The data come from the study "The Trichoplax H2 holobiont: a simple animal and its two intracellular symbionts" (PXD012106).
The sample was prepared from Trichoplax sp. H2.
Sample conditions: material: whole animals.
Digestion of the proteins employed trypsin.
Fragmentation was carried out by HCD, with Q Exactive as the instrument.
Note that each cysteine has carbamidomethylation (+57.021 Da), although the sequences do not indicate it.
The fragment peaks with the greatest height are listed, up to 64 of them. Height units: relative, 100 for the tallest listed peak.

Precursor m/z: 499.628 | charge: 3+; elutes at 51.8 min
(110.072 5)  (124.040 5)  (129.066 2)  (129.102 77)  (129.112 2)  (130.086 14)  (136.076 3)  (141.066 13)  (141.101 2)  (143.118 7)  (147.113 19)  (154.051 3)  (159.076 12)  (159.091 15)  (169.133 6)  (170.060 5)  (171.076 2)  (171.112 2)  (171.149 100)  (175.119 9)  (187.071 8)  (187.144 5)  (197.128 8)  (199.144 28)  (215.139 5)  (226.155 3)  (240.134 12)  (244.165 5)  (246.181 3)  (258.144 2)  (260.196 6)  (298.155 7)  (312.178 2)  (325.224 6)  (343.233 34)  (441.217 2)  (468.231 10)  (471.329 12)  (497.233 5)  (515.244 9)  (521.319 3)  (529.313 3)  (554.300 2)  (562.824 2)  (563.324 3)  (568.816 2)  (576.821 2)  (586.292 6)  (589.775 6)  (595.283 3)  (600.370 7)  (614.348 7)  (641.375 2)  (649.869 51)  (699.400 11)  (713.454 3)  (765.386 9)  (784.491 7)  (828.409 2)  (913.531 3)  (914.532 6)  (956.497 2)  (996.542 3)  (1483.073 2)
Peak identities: y1 +K = 147.113 | y2 +V = 246.181 | y3 +P = 343.233 | y4 +K = 471.329 | y5 +E = 600.370 | y6 +I = 713.454 | y7 +A = 784.491 | y8 +E = 913.531 | y9++ +K = 521.319 | y11++ +GE = 614.348 | y12++ +A = 649.869 | y13++ +V = 699.400 | b2 +VV = 199.144 | y1-H2O = 129.102 | y1-NH3 = 130.086 | y3-H2O = 325.224 | b11-H2O++ = 568.816 | a2 = 171.149 | int(AG) = 129.066 | int(VA-CO) = 143.118 | int(GE-CO) = 159.076 | int(PV-CO) = 169.133 | int(VA) = 171.112 | int(GE) = 187.071 | int(PV) = 197.128 | int(KP) = 226.155 | int(EK-H2O) = 240.134 | int(EK) = 258.144
Leading candidate: VVAGEKEAIEKPVK
Reliability: 99%
Modified residues: none
Formula: C67H117N17O21
Bonds covered: 12 of 13
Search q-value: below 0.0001
From protein: Protein dpy-30 homolog (TRIADDRAFT_57103, B3S0M5)
Residues: 37-50